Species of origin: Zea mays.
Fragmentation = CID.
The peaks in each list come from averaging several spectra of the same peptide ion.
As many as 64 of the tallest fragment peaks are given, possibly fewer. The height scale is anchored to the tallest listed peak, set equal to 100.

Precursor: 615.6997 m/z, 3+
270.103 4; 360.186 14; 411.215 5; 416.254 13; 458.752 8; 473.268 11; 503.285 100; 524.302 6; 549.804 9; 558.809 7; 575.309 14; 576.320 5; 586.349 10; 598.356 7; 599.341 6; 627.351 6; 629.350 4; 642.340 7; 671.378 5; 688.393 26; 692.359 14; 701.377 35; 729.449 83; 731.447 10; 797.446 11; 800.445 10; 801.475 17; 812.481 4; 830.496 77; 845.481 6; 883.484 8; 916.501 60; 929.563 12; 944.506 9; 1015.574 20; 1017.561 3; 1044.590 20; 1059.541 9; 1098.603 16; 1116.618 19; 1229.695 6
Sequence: SKPVYLLDVTLLSQLR [near certain, 99%]
Modified residues: none; Chemical formula: C85H145N21O24; Intensity explained: 84%; Bond coverage: 9 of 15
Peak assignments: int(PVY) 360.186, y3 416.254, b8^2 458.752, int(PVYL) 473.268, y4 503.285, b10-H2O^2 549.804, b10^2 558.809, b5 575.309, b5+i 576.320, int(PVYLL) 586.349, y5-H2O 598.356, y5-NH3 599.341, b6 688.393, int(PVYLLD) 701.377, y6 729.449, b7 801.475, y7-H2O 812.481, y7 830.496, b8 916.501, y8 929.563, b9 1015.574, y9 1044.590, b10-H2O 1098.603, b10 1116.618, b11 1229.695